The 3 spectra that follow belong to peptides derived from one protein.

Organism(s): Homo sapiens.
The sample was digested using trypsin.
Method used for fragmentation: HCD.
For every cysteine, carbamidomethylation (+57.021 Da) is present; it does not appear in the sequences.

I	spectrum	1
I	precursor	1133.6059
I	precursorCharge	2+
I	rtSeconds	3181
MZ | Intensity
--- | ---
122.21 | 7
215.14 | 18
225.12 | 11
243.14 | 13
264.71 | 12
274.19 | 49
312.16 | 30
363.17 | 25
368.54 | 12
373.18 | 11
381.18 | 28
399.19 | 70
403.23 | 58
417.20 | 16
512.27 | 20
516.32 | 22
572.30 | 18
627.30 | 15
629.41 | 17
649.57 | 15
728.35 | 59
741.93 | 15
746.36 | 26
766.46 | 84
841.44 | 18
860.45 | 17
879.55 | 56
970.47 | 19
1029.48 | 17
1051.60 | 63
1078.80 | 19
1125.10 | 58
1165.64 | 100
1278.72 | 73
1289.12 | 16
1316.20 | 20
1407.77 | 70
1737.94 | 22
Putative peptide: ELSSIDTLEINGDIHLLEVR (confidence 99%)
Ions assigned: 274.19 y2 | 403.23 y3 | 516.32 y4 | 629.41 y5 | 766.46 y6 | 879.55 y7 | 1051.60 y9 | 1165.64 y10 | 1278.72 y11 | 1407.77 y12 | 243.14 b2 | 417.20 b4 | 746.36 b7 | 860.45 y15-NH3^2+ | 225.12 b2-H2O | 312.16 b3-H2O | 399.19 b4-H2O | 512.27 b5-H2O | 627.30 b6-H2O | 728.35 b7-H2O | 841.44 b8-H2O | 970.47 b9-H2O | 215.14 a2 | 1125.10 p-NH3^2+

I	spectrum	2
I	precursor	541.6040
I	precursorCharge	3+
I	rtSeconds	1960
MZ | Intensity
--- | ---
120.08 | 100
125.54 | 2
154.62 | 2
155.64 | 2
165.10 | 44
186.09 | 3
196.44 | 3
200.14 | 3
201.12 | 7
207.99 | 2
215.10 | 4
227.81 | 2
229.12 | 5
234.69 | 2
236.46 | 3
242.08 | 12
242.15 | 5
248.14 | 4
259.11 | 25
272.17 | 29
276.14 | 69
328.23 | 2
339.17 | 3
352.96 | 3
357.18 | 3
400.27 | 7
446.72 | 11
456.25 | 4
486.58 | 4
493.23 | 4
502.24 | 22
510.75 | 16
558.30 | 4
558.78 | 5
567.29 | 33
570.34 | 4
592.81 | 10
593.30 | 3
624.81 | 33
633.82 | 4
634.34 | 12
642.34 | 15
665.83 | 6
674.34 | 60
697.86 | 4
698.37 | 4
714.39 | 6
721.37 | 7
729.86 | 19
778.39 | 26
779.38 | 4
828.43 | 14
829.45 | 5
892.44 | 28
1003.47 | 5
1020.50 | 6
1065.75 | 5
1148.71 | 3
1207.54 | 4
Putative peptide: FQVDLQNGSSM[+15.9949]KPR (confidence 99%)
Ions assigned: 272.17 y2 | 400.27 y3 | 634.34 y5 | 721.37 y6 | 778.39 y7 | 892.44 y8 | 446.72 y8^2+ | 1020.50 y9 | 510.75 y9^2+ | 567.29 y10^2+ | 624.81 y11^2+ | 674.34 y12^2+ | 276.14 b2 | 714.39 y7-CH4SO | 828.43 y8-CH4SO | 1003.47 y9-NH3 | 502.24 y9-NH3^2+ | 558.78 y10-NH3^2+ | 592.81 y11-CH4SO^2+ | 642.34 y12-CH4SO^2+ | 665.83 y12-NH3^2+ | 729.86 y13-NH3^2+ | 259.11 b2-NH3 | 248.14 a2 | 201.12 int(DL-CO) | 215.10 int(VD) | 229.12 int(DL) | 242.15 int(LQ) | 357.18 int(DLQ) | 456.25 int(QVDL) | 120.08 imm. F

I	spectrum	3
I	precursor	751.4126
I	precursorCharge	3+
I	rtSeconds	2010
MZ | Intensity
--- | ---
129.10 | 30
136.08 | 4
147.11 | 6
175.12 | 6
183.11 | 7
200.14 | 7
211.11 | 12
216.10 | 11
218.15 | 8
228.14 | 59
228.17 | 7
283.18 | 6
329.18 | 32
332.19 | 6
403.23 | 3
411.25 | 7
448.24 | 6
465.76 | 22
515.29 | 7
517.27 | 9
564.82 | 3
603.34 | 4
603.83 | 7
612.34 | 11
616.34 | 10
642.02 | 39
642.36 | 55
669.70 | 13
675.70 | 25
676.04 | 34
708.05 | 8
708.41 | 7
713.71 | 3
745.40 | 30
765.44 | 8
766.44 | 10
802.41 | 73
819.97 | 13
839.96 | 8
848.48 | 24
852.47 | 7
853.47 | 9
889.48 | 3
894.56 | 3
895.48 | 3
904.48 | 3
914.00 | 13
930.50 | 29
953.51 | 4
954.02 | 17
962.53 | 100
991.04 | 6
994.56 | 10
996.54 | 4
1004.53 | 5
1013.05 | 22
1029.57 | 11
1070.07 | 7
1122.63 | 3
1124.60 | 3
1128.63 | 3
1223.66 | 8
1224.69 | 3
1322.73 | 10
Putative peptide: LNTPMGPGRTVVVKGEVNANAK (confidence 99%)
Ions assigned: 147.11 y1 | 218.15 y2 | 332.19 y3 | 403.23 y4 | 517.27 y5 | 616.34 y6 | 802.41 y8 | 930.50 y9 | 465.76 y9^2+ | 1029.57 y10 | 515.29 y10^2+ | 1128.63 y11 | 564.82 y11^2+ | 819.97 y16^2+ | 848.48 y17^2+ | 914.00 y18^2+ | 962.53 y19^2+ | 642.02 y19^3+ | 1013.05 y20^2+ | 675.70 y20^3+ | 1070.07 y21^2+ | 713.71 y21^3+ | 228.14 b2 | 329.18 b3 | 1124.60 b11 | 1223.66 b12 | 612.34 b12^2+ | 1322.73 b13 | 129.10 y1-H2O | 839.96 y17-NH3^2+ | 954.02 y19-NH3^2+ | 1004.53 y20-NH3^2+ | 211.11 b2-NH3 | 603.83 b12-NH3^2+ | 200.14 a2 | 745.40 p-H2O^3+ | 216.10 int(NT) | 228.17 int(VK) | 642.36 y19^3+ M+1 | 676.04 y20^3+ M+1

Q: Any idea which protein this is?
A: Galectin-8 (LGALS8, O00214).

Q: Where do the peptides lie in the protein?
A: FQVDLQNGSSMKPR (46-59), LNTPMGPGRTVVVKGEVNANAK (191-212), ELSSIDTLEINGDIHLLEVR (296-315).

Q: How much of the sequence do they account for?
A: 56/317 residues (18%).